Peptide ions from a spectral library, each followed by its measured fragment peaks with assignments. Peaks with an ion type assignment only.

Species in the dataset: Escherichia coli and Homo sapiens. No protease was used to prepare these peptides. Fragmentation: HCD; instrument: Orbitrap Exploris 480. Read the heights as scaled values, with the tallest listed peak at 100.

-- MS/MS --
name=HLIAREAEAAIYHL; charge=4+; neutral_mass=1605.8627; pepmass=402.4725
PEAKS
110.071 ... 89% = imm. H
132.102 ... 9% = y1
136.076 ... 28% = imm. Y
223.155 ... 42% = a2
249.159 ... 8% = internal IY-CO
251.150 ... 57% = b2
269.161 ... 70% = y2
277.155 ... 4% = internal IY
301.130 ... 49% = internal YH
346.224 ... 5% = b3-H2O
360.712 ... 8% = b6++
364.236 ... 7% = b3
396.231 ... 31% = b7++
414.213 ... 23% = y3-H2O
432.224 ... 62% = y3
451.745 ... 4% = b8-H2O++
460.751 ... 100% = b8++
485.252 ... 4% = internal AIYH
487.264 ... 10% = b9-H2O++
496.270 ... 82% = b9++
522.785 ... 5% = b10-H2O++
531.788 ... 22% = b10++
545.309 ... 34% = y4
616.348 ... 12% = y5
670.352 ... 28% = y12-NH3++
687.380 ... 4% = y6
920.494 ... 17% = b8
991.532 ... 10% = b9
Est. probability: 0.99

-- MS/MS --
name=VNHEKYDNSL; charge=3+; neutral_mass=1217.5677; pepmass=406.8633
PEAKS
110.071 ... 37% = imm. H
132.102 ... 81% = y1
136.076 ... 100% = imm. Y
186.123 ... 7% = a2
197.093 ... 14% = b2-NH3
201.125 ... 10% = y2-H2O
214.119 ... 17% = b2
219.134 ... 30% = y2
351.177 ... 32% = b3
381.152 ... 8% = internal NHE
386.195 ... 7% = b6++
435.197 ... 7% = b7-NH3++
443.705 ... 25% = b7++
452.223 ... 17% = a4
463.195 ... 15% = b4-NH3
480.219 ... 31% = b4
492.216 ... 27% = b8-NH3++
494.719 ... 12% = y8-NH3++
500.730 ... 13% = b8++
535.733 ... 22% = b9-NH3++
551.752 ... 8% = y9-NH3++
771.372 ... 10% = b6
868.401 ... 9% = y7
886.406 ... 10% = b7
Est. probability: 0.99